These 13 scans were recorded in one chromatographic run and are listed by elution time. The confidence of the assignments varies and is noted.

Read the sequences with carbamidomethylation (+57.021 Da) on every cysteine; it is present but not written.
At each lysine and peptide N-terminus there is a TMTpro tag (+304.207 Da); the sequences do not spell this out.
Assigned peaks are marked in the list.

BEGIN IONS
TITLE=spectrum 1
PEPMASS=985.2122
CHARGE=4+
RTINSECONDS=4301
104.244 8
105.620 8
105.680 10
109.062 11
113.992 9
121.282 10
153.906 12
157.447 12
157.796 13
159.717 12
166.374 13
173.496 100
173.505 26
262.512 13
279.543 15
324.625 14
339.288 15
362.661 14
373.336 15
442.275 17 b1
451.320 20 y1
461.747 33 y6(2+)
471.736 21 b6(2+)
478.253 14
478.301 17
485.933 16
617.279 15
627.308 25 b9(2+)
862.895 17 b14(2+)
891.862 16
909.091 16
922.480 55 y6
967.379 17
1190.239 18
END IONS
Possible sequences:
1) HAEQN[Deamidated]GPVDGQGDNPGSQAAEHGADTAVPSDGDK [0.55]
2) HAEQ[Deamidated]NGPVDGQGDNPGSQAAEHGADTAVPSDGDK [0.05]
Localization is not certain.

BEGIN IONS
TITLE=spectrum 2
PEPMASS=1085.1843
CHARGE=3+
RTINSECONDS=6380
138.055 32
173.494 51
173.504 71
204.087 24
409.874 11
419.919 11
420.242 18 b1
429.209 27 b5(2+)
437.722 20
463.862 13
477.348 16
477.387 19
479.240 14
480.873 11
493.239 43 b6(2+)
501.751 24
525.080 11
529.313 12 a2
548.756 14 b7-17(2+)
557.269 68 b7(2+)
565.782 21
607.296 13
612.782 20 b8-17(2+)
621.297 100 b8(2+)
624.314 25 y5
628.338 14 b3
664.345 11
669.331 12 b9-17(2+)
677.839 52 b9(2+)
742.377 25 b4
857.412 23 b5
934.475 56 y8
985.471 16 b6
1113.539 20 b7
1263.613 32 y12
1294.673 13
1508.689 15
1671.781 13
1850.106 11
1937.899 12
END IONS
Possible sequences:
1) DHANDQQQIQVYEN[Deamidated]GGSQPNVSSQFR via the M+2 peak [0.80]

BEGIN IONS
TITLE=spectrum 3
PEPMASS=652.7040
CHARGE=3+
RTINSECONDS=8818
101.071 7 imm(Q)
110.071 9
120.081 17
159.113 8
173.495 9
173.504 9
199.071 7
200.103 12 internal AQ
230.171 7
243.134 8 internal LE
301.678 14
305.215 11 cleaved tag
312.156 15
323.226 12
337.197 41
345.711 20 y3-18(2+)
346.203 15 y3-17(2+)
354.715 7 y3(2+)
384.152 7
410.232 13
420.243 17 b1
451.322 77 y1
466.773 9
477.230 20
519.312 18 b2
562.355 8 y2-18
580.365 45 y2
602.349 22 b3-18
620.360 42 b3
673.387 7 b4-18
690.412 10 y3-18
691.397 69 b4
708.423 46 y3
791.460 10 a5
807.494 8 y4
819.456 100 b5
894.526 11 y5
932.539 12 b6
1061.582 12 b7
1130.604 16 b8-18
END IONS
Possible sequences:
1) DVTAQLESVQEK via the M+1 peak [0.99]
Share of listed intensity explained: 76%

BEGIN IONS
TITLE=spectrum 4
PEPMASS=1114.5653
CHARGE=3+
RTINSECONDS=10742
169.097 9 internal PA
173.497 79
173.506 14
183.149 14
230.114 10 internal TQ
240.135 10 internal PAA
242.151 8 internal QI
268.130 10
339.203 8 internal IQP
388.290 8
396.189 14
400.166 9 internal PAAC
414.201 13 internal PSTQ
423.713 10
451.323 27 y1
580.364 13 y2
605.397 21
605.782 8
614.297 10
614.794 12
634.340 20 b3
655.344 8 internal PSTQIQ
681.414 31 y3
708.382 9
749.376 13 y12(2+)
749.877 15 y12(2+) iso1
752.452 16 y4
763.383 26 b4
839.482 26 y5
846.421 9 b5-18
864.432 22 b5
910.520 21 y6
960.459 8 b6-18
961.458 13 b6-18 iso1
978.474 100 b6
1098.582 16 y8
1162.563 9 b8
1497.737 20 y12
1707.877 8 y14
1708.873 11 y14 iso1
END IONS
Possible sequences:
1) EAEETNPSTQIQPLPAACGMASATEK via the M+2 peak [0.98]
Share of listed intensity explained: 71%

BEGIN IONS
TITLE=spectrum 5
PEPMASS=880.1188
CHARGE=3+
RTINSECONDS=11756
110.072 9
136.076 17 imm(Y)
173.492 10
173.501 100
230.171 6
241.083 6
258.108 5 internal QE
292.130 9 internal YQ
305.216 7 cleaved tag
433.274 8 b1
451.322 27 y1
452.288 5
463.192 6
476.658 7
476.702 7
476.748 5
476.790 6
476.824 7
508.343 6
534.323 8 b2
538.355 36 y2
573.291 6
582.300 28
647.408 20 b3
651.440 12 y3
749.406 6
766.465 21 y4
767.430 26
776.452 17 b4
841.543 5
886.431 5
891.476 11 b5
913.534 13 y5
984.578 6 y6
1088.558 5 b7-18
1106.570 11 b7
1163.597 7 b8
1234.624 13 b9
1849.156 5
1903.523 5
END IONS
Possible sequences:
1) QTIEN[Deamidated]SQGAYQEAFDISK [0.95]
Share of listed intensity explained: 48%

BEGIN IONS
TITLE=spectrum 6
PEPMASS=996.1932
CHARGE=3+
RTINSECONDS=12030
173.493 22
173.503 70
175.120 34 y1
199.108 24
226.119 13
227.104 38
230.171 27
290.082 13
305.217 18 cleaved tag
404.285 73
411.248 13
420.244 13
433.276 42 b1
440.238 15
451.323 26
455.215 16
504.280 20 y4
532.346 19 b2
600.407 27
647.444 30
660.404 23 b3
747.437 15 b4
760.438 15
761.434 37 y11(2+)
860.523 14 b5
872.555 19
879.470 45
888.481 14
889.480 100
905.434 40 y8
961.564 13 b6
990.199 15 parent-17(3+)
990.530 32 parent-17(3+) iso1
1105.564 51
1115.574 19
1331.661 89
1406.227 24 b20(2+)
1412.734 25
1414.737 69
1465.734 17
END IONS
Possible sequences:
1) QVQSLTCEVDALKGTNESLER via the M+1 peak [0.25]

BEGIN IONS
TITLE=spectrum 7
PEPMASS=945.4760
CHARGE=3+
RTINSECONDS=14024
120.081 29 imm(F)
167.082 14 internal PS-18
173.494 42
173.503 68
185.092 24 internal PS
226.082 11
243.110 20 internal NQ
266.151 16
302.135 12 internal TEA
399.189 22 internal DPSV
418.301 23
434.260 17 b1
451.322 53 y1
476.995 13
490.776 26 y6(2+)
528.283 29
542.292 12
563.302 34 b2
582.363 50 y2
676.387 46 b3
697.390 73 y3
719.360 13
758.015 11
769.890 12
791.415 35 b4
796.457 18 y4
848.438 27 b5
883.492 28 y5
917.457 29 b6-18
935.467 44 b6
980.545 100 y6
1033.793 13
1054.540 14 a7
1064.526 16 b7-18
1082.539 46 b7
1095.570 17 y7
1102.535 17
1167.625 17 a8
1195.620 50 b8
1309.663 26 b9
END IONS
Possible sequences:
1) EELN[Deamidated]GSFLNQTEADPSVDMK via the M+1 peak [0.90]
Share of listed intensity explained: 76%

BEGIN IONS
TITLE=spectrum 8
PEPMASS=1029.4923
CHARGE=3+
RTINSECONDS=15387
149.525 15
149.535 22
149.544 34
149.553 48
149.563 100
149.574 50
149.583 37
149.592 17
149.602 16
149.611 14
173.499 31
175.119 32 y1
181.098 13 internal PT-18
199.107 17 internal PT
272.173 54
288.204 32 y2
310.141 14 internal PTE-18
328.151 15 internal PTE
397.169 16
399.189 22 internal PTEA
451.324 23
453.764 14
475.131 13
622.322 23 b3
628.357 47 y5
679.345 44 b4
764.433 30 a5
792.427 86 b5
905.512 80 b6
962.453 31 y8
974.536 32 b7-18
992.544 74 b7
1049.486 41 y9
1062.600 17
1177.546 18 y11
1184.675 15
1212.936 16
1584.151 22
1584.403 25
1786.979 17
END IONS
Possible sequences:
1) GMEGLISPTEAVGNSCGASSSCPGWLR via the M+2 peak [0.90]
Share of listed intensity explained: 51%

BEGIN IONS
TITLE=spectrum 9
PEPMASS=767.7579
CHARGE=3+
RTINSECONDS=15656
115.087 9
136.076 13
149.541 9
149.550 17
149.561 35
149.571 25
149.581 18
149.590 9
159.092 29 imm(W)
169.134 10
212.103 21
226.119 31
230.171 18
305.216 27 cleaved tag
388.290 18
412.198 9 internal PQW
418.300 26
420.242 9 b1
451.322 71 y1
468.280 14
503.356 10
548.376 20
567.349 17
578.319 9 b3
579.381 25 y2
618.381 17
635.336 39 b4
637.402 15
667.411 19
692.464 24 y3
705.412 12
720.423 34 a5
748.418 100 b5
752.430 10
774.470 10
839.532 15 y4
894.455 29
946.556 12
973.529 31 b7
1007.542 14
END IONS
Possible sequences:
1) DASGLPQWSSQFLQK via the M+1 peak [0.99]
Share of listed intensity explained: 48%

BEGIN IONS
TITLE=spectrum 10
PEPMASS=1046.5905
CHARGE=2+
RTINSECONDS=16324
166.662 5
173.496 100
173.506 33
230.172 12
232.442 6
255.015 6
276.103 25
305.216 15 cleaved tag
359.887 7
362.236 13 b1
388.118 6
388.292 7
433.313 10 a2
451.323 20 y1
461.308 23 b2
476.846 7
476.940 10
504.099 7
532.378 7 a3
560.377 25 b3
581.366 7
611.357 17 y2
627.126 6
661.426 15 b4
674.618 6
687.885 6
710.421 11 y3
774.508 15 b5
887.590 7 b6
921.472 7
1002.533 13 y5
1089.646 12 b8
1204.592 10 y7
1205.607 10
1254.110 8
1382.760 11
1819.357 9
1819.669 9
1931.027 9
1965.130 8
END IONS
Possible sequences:
1) GVVTLLSDYEVCK via the M+1 peak [0.99]
Share of listed intensity explained: 39%

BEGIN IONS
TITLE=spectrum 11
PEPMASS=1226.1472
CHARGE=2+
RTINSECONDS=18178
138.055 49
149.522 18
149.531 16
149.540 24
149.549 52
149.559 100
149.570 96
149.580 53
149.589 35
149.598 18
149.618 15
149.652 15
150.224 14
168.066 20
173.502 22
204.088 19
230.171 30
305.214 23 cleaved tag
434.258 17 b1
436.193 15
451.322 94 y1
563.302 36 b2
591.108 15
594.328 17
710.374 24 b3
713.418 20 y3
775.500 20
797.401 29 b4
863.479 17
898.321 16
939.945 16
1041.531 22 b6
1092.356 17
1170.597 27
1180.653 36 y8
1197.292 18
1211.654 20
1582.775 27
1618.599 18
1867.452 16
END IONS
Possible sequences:
1) EEFSIMQTPAGELFDK via the M+1 peak [0.99]
Share of listed intensity explained: 26%

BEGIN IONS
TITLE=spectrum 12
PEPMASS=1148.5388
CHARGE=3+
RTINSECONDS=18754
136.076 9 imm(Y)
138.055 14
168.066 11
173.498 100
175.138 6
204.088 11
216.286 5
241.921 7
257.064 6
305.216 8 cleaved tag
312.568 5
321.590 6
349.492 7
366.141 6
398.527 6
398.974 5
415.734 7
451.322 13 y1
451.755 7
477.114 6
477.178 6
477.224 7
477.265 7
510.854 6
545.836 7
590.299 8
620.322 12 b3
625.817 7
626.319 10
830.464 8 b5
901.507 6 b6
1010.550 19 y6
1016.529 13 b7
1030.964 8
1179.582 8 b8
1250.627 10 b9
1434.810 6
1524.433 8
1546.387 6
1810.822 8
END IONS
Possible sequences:
1) ADEPIADYAAMDDVMQVCMPEEGFK via the M+3 peak [0.65]
2) ADEPIADYAAMDDVMQ[Deamidated]VCMPEEGFK via the M+2 peak [0.20]
The extra dalton could be deamidation or an isotope peak.

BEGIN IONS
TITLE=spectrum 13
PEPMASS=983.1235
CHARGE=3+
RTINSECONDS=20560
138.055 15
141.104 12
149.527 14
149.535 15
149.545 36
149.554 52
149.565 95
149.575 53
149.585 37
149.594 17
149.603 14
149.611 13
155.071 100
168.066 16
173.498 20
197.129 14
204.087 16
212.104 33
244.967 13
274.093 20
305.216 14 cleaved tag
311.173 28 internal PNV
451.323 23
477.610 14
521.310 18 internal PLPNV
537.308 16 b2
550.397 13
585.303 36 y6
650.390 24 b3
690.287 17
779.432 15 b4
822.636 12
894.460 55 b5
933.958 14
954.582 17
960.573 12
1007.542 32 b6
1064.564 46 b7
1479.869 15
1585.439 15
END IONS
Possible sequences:
1) TMLEDLGMDDEGDDDPVPLPNVNAA [0.90]
Share of listed intensity explained: 27%

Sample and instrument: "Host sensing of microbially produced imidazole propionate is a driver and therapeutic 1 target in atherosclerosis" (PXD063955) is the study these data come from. The biological source of the sample is Mus musculus. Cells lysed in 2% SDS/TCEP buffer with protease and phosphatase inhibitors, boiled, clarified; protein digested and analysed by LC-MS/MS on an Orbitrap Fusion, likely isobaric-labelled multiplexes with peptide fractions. The peptides come from proteins digested with trypsin. Spectra were recorded on Orbitrap Fusion using HCD fragmentation.